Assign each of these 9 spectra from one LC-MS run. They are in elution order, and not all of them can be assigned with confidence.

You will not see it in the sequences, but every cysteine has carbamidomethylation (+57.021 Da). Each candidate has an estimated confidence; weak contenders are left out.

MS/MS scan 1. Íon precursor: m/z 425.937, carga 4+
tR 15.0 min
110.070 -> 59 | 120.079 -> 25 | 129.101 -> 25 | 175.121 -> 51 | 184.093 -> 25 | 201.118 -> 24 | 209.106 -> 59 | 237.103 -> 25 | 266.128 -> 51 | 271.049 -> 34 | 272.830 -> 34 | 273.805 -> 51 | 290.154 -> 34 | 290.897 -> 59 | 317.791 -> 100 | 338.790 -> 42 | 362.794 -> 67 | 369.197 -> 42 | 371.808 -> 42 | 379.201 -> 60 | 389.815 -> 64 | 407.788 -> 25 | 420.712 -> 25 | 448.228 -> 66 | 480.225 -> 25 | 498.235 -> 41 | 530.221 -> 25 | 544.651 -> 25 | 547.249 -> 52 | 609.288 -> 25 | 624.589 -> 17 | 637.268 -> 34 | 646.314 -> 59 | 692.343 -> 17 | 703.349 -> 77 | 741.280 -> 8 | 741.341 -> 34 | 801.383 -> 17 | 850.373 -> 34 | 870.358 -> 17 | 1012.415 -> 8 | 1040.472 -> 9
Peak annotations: nothing assigned
Ranking: unidentified

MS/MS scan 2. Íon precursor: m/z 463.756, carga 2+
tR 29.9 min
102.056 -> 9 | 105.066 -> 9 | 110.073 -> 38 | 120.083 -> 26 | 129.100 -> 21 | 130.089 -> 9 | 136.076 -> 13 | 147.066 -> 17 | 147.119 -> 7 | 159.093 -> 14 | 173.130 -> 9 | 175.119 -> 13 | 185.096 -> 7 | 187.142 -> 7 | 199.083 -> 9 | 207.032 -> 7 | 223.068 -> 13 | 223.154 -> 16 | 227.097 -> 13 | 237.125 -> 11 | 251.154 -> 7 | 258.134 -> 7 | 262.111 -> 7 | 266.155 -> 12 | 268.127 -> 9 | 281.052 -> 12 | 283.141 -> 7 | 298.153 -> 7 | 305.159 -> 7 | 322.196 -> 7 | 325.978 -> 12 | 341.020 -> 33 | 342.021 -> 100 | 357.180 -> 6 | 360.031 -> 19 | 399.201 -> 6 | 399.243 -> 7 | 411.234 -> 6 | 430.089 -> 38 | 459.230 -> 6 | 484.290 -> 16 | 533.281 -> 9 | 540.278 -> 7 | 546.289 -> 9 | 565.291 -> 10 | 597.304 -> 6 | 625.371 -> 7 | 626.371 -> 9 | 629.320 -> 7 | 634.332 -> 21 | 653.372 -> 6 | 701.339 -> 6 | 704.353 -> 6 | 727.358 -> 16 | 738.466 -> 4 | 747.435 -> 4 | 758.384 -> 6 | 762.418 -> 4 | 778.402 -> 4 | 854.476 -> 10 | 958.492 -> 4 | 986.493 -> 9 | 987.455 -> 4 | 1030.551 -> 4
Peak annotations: nothing assigned
Ranking: not identified

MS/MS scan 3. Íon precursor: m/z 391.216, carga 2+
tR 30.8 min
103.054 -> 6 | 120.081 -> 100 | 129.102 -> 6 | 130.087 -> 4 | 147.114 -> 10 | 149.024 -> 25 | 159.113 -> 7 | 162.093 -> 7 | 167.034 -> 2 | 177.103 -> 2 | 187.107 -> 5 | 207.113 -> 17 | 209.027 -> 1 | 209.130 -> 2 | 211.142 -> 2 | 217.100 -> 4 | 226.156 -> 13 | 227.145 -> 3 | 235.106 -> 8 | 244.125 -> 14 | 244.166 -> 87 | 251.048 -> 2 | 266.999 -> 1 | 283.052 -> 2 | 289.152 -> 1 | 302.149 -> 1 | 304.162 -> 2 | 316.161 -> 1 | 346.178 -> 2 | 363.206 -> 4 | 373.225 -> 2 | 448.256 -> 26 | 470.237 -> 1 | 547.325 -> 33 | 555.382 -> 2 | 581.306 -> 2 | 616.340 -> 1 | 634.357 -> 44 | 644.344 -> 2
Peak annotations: 120.081 F immonium | 129.102 y1-H2O | 130.087 y1-NH3 | 147.114 y1 | 159.113 SV-CO internal | 187.107 SV internal | 207.113 a2 | 217.100 b2-H2O | 226.156 y2-H2O | 235.106 b2 | 244.166 y2 | 302.149 GFP internal | 373.225 y3-H2O | 448.256 y4 | 547.325 y5 | 634.357 y6
Ranking:
1. FSVGFPK [0.80]

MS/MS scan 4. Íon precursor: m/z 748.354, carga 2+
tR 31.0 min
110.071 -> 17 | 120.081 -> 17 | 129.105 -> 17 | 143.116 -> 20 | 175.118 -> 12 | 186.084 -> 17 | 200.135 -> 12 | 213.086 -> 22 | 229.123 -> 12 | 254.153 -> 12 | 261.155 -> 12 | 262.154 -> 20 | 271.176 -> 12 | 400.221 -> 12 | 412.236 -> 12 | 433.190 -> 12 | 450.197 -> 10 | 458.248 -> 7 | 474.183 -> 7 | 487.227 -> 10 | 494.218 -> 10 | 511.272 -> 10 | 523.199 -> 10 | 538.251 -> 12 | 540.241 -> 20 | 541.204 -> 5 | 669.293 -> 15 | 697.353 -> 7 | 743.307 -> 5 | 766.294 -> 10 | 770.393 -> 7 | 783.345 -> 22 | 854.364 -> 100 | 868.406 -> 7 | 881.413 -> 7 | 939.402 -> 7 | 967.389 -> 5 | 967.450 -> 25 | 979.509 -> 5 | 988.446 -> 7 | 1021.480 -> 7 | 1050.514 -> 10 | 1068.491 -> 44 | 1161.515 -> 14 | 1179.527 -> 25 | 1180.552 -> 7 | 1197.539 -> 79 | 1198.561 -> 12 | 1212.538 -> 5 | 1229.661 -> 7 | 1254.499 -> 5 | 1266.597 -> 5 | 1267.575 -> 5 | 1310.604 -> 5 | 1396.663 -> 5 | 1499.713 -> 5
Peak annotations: 175.118 y1 | 186.084 b2 | 262.154 y2 | 271.176 a3 | 1050.514 y8 | 1179.527 y9-H2O | 1197.539 y9 | 1310.604 y10
Ranking:
1. ANLM(+15.99)EEYNPRSR [0.30]
2. KGNDESYHYARR [0.10]
Another sequence also explains some of the peaks.

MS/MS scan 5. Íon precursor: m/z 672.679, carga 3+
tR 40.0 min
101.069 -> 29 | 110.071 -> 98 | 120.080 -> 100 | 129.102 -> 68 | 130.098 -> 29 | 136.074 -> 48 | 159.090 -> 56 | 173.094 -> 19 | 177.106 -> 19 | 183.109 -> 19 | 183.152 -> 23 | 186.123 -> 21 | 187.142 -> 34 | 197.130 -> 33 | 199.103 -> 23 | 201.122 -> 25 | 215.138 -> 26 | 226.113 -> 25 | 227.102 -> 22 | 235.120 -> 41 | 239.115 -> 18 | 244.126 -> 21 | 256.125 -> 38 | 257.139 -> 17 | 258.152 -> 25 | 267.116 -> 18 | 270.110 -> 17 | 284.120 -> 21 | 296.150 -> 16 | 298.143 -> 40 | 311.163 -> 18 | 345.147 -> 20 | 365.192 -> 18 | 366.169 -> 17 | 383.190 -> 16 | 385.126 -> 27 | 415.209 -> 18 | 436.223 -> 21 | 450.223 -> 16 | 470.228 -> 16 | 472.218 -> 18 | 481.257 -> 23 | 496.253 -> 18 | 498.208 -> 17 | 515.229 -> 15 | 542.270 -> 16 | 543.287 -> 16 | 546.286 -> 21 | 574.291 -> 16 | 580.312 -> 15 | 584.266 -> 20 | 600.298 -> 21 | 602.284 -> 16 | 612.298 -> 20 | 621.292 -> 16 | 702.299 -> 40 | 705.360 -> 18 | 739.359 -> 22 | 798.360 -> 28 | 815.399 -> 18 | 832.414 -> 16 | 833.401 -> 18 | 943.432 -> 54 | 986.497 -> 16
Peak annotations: nothing assigned
Ranking: unknown

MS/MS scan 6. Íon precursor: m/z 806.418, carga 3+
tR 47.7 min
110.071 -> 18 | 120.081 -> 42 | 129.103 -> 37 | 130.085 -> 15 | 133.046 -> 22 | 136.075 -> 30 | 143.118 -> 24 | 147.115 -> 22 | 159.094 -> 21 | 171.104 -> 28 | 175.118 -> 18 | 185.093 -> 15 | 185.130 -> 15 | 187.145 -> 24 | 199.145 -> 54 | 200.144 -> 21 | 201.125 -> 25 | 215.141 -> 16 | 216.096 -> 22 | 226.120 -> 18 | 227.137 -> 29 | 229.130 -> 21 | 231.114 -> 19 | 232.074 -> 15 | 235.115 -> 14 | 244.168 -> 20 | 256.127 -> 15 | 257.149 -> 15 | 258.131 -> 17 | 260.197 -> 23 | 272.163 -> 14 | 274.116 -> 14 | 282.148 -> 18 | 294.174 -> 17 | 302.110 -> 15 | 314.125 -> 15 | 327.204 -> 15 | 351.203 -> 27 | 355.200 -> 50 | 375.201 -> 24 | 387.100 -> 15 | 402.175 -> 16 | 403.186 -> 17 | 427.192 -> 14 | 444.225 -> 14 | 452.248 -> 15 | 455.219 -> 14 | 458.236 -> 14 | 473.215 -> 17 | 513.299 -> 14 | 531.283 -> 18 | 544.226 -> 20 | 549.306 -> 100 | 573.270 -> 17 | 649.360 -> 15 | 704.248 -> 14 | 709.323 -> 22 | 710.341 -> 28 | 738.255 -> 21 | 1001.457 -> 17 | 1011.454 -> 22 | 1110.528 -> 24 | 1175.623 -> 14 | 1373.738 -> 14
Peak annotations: 129.103 y1-H2O | 130.085 y1-NH3 | 147.115 y1 | 187.145 y3²⁺ | 201.125 b2 | 260.197 y2 | 455.219 b5-H2O | 1175.623 y10 | 1373.738 y12
Ranking:
1. LSQGSVACAVAPTTEDCIALILK [0.55]

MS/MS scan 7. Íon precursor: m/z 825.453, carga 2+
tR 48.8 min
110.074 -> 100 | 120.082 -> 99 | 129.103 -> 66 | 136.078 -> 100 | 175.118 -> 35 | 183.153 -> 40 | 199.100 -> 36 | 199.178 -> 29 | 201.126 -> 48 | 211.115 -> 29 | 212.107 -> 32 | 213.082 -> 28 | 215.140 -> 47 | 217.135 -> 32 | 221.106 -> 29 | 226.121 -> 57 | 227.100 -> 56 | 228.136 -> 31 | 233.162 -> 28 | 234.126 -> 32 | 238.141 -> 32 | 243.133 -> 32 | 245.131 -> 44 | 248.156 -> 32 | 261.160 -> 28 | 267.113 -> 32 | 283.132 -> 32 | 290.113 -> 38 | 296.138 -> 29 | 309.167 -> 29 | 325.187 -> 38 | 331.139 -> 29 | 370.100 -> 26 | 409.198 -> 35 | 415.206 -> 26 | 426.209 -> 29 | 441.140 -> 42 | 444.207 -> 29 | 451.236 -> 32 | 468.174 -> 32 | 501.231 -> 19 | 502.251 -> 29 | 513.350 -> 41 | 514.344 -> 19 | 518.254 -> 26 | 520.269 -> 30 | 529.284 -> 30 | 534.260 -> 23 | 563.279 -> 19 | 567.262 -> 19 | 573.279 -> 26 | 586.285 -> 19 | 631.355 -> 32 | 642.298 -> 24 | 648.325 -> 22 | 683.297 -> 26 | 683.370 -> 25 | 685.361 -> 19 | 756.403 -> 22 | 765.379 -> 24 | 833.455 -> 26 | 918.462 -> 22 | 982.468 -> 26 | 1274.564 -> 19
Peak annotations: nothing assigned
Ranking: no reliable match

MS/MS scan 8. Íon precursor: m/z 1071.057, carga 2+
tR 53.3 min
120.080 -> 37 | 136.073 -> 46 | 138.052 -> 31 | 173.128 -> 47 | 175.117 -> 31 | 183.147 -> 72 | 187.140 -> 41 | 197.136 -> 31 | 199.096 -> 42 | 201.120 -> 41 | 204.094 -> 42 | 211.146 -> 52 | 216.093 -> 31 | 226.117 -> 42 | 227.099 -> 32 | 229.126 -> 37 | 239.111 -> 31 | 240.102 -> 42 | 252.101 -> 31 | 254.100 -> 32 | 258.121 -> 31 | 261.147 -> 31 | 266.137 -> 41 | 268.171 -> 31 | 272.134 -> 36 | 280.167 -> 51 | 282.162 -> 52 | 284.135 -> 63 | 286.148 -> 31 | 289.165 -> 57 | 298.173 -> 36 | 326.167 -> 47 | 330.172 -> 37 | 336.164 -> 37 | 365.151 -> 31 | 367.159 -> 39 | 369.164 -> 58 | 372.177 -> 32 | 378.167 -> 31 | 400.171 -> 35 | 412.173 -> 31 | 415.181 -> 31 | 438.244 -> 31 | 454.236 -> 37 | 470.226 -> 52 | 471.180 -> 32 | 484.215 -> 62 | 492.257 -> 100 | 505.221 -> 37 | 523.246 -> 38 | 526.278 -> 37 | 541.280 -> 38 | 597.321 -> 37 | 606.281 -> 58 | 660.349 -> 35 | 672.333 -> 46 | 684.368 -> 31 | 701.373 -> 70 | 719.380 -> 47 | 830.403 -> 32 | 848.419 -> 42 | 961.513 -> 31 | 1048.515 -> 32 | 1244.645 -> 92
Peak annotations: nothing assigned
Ranking: no reliable match

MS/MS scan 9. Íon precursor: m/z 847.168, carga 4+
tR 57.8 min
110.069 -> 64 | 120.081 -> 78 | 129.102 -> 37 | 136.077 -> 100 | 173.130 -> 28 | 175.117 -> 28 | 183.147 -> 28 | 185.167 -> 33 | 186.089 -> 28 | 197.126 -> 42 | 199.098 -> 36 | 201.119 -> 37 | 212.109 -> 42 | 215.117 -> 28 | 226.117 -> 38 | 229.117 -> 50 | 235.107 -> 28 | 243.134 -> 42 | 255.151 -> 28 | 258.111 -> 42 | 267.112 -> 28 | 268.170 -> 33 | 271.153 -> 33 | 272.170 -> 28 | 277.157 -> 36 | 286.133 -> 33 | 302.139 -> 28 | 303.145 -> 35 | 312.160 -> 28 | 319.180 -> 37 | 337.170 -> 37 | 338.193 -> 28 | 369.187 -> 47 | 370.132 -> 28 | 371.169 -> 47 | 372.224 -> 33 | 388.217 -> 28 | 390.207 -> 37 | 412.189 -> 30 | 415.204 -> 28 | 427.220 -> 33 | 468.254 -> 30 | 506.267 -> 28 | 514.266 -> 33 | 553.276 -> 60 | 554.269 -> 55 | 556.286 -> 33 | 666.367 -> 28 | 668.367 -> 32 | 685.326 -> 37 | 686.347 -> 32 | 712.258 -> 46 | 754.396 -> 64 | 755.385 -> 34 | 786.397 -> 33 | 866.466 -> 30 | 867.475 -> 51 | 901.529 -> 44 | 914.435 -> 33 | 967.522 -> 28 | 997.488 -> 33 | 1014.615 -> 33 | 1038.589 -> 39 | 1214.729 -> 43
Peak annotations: 175.117 y1 | 226.117 b4-NH3²⁺ | 272.170 y2 | 468.254 b4 | 666.367 b6 | 997.488 b9
Ranking:
1. (-17.03)-QRSLTPSPM(+15.99)NIPGSNQSSAINSLLSSCVSTPR [0.25]

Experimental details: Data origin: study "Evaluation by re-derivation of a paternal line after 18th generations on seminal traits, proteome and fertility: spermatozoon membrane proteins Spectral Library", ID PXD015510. Organism of origin: Oryctolagus cuniculus cuniculus. The study asks whether 18 generations of selection for daily growth in a paternal rabbit line changed seminal traits, seminal plasma and sperm proteome, and fertility, comparing two groups re-derived from vitrified embryos. This dataset is the spectral library for spermatozoon membrane proteins, built from a pool of all membrane samples. Pooled sperm membrane protein extracts resolved by 1D SDS-PAGE, 5 gel slices in-gel trypsin digested; nanoLC C18 30-min gradient on TripleTOF 5600, data-dependent acquisition for SWATH spectral library. enzyme=trypsin. Note that the instrument was TripleTOF 5600.